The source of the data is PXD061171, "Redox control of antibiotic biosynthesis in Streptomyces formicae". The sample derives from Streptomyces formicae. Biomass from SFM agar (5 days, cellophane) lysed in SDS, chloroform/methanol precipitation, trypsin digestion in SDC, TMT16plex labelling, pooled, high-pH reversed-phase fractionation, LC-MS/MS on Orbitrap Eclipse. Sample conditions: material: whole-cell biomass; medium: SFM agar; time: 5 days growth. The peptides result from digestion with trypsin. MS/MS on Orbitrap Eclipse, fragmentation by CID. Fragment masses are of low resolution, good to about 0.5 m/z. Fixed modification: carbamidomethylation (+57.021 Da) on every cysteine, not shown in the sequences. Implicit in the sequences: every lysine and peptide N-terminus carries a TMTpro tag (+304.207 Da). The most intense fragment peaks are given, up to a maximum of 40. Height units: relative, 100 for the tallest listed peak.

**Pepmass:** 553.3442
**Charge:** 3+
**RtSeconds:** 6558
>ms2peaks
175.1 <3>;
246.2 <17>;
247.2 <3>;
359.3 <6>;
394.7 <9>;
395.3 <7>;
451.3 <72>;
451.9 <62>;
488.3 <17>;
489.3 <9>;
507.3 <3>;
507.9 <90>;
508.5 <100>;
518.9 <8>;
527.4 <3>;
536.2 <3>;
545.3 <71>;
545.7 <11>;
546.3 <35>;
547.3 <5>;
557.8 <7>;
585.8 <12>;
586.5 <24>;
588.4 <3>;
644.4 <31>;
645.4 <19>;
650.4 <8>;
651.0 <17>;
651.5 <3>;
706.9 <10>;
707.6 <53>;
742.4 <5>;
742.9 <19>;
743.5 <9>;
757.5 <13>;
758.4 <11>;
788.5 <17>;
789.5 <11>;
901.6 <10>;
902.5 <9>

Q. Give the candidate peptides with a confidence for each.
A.
1. ALVAEIIVGELAR [99%]

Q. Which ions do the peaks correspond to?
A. y1 (175.1); y2 (246.2); y3 (359.3); y4 (488.3); y5 (545.3); y6 (644.4); y7 (757.5); b3 (588.4); b5 (788.5); b5^2 (394.7); b6 (901.6); b6^2 (451.3); b7^2 (507.9); b8^2 (557.8); b10^2 (650.4); b11^2 (706.9); b12^2 (742.9); b9^2 or y11^2 (585.8); b5 13C (789.5)

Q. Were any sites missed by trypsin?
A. None.

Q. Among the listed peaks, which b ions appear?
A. b3, b5, b6, b7, b8, b10, b11 and b12.